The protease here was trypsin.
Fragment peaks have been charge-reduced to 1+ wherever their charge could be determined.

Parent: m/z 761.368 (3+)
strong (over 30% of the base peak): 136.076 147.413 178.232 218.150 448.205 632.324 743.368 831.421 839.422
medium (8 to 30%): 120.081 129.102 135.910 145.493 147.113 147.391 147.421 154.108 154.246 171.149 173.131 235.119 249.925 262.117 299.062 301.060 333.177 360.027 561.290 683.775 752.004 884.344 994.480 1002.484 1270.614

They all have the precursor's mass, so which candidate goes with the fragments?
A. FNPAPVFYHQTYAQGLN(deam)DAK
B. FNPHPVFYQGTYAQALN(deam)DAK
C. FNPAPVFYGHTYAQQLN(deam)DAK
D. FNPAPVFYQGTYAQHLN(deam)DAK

Candidate B: FNPHPVFYQGTYAQALN(deam)DAK.

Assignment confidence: 99%
Peak annotations: Y immonium 136.076; y8 831.421; y4 448.205; y6 632.324; y2 218.150; b7 839.422; F immonium 120.081; y5 561.290; y1 147.113; y3 333.177; b8 1002.484; b11-18 1270.614; int PH 235.119; y9 994.480; b2 262.117; y1-18 129.102